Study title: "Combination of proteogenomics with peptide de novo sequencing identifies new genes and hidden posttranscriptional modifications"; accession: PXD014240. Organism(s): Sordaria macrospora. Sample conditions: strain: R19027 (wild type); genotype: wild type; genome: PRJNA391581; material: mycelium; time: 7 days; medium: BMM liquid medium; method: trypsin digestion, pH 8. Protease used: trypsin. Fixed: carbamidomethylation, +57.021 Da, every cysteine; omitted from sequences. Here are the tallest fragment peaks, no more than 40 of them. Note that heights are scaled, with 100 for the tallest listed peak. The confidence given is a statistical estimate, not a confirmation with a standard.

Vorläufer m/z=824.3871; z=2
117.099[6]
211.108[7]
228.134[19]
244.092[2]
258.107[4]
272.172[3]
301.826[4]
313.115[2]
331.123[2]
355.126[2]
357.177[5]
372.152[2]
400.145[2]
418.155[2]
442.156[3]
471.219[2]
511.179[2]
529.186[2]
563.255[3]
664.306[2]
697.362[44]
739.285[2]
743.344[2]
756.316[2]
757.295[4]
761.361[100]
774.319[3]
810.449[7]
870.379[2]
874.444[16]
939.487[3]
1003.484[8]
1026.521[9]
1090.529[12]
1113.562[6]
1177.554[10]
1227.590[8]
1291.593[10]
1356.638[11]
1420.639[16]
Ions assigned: 272.172 (y2 +PR); 563.255 (y5 +GSM[+15.9949]); 664.306 (y6 +T); 761.361 (y7 +P); 874.444 (y8 +I); 1003.484 (y9 +E); 1090.529 (y10 +S); 1177.554 (y11 +S); 1291.593 (y12 +N); 1420.639 (y13 +E); 228.134 (b2 +VQ); 357.177 (b3 +E); 471.219 (b4 +N); 774.319 (b7 +SSE); 697.362 (y7-CH4SO); 743.344 (y7-H2O); 810.449 (y8-CH4SO); 939.487 (y9-CH4SO); 1026.521 (y10-CH4SO); 1227.590 (y12-CH4SO); 1356.638 (y13-CH4SO); 211.108 (b2-NH3); 756.316 (b7-H2O); 757.295 (b7-NH3); 870.379 (b8-NH3); 244.092 (int. EN); 258.107 (int. QE); 313.115 (int. ENS-H2O); 331.123 (int. ENS); 372.152 (int. QEN); 418.155 (int. ENSS)
Proposed peptides:
#1 VQENSSEIPTGSM[+15.9949]PR: very high, 99%
PTMs: oxidation on M13 | Formula: C66H110N20O27S | Monoisotopic mass: 1646.7570 Da | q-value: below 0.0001 | Precursor neutral mass: 1646.760 Da | Order not shown by the fragments: V1-Q2, G11-M13, P14-R15